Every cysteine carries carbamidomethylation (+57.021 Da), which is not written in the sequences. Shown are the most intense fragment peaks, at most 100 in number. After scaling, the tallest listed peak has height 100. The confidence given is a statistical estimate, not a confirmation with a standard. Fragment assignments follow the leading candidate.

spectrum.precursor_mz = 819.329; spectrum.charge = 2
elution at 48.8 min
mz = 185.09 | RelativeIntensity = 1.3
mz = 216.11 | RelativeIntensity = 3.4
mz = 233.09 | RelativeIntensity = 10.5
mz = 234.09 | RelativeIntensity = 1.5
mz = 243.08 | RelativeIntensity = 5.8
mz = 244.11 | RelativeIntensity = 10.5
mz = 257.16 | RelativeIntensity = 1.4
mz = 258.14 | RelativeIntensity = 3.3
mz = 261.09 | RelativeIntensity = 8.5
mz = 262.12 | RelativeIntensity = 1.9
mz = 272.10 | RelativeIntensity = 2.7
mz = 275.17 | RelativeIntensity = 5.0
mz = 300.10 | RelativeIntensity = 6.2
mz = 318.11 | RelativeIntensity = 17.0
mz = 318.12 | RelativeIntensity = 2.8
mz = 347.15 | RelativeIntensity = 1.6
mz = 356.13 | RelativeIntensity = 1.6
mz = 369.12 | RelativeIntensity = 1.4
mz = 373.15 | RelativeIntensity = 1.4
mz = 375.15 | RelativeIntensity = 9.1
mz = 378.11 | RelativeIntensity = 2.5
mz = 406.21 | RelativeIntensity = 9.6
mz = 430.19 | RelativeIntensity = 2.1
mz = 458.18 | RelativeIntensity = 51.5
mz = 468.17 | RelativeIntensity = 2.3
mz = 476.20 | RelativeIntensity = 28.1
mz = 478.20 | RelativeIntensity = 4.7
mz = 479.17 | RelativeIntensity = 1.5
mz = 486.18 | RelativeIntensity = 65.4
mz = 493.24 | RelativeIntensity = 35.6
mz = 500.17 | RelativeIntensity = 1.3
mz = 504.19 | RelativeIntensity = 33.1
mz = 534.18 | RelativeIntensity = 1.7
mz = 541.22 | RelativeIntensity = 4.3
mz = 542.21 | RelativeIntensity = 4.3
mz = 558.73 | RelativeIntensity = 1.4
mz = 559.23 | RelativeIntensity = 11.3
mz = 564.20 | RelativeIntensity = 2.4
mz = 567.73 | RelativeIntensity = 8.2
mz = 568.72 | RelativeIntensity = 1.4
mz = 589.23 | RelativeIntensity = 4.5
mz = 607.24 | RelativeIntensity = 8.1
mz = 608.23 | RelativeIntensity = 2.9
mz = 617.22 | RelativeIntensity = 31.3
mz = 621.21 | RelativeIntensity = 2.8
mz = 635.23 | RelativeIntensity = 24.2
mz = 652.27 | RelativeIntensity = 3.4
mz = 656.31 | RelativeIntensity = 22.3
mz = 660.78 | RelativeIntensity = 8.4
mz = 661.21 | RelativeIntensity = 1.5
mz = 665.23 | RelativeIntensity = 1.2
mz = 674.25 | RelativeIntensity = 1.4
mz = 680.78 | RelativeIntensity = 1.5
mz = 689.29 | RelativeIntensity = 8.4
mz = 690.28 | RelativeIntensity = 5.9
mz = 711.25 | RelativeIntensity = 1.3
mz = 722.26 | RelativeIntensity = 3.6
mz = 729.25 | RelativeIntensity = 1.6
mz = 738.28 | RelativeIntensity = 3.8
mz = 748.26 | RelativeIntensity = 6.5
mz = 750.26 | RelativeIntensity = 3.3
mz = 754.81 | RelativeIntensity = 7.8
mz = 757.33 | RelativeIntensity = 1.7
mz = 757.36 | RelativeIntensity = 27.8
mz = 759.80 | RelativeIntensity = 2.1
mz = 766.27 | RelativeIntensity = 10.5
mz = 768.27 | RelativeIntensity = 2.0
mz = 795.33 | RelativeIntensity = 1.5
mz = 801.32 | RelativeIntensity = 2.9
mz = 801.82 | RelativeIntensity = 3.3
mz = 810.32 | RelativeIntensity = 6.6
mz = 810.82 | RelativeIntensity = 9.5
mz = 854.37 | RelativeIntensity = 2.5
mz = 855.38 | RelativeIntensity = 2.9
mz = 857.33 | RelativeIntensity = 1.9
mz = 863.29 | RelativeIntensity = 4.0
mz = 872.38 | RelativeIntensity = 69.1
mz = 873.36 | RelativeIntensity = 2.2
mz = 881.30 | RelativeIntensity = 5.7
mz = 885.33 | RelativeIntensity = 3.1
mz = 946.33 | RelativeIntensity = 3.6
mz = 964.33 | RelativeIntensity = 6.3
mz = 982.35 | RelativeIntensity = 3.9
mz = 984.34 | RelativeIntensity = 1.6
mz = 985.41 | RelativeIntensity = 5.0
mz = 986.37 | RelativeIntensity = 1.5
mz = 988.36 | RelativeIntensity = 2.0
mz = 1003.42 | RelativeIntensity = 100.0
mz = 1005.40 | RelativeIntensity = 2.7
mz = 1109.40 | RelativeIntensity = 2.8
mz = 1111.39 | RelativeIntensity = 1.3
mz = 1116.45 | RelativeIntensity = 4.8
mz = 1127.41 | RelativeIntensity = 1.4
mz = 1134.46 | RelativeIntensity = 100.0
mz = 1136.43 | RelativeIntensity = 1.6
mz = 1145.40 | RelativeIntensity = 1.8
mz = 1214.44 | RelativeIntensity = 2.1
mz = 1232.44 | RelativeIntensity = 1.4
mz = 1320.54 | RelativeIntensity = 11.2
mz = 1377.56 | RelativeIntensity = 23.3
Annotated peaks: 275.17 (y(2) +QK), 406.21 (y(3) +M), 493.24 (y(4) +S), 656.31 (y(5) +Y), 757.36 (y(6) +T), 872.38 (y(7) +D), 1003.42 (y(8) +M), 1134.46 (y(9) +M), 567.73 (y(9)²⁺), 1320.54 (y(10) +W), 660.78 (y(10)²⁺), 1377.56 (y(11) +G), 689.29 (y(11)²⁺), 754.81 (y(12)²⁺ +M), 261.09 (b(2) +EM), 318.11 (b(3) +G), 504.19 (b(4) +W), 635.23 (b(5) +M), 766.27 (b(6) +M), 881.30 (b(7) +D), 982.35 (b(8) +T), 1145.40 (b(9) +Y), 1232.44 (b(10) +S), 257.16 (y(2)-H2O), 258.14 (y(2)-NH3), 854.37 (y(7)-H2O), 985.41 (y(8)-H2O), 1116.45 (y(9)-H2O), 558.73 (y(9)-H2O²⁺), 652.27 (y(10)-NH3²⁺), 243.08 (b(2)-H2O), 300.10 (b(3)-H2O), 486.18 (b(4)-H2O), 617.22 (b(5)-H2O), 748.26 (b(6)-H2O), 863.29 (b(7)-H2O), 964.33 (b(8)-H2O), 1127.41 (b(9)-H2O), 1214.44 (b(10)-H2O), 233.09 (a(2)), 476.20 (a(4)), 607.24 (a(5)), 738.28 (a(6)), 810.32 (precursor-H2O²⁺), 810.82 (precursor-NH3²⁺), 244.11 (GW internal), 375.15 (MGW internal), 378.11 (MMD internal), 479.17 (MMDT internal), 564.20 (WMMD internal)
Peptide: EMGWMMDTYSMQK (0.99)
Molecular formula: C69H104N16O22S4
Theoretical neutral mass: 1636.6394 Da
Intensity explained: 82%
Bond coverage: 11 of 12
Protein: Glutamate dehydrogenase (NEF87_004432, A0ABY6HZ48)
Organism: Candidatus Lokiarchaeum
Neutral mass: 1636.643 Da
Stretches of unproven order: Q12-K13

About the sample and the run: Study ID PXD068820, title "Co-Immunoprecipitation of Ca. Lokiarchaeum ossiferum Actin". The sample comes from Candidatus Lokiarchaeum ossiferum. The study asks which proteins interact with the archaeal actin homologue (Lokiactin) in the Asgard archaeon Candidatus Lokiarchaeum ossiferum, as part of work on actin-dependent protrusion dynamics and crawling motility. Formaldehyde-crosslinked enrichment cultures were lysed, and Lokiactin complexes were immunoprecipitated with an anti-Lokiactin antibody, with IgG beads as the negative control, in replicate pull-downs. Sample conditions: material: formaldehyde-crosslinked cell lysate; treatment: anti-Lokiactin antibody pull-down; extract: immunoprecipitation, on-bead digest. The protein sample was treated with trypsin for digestion. The experiment used timsTOF HT as its mass spectrometer.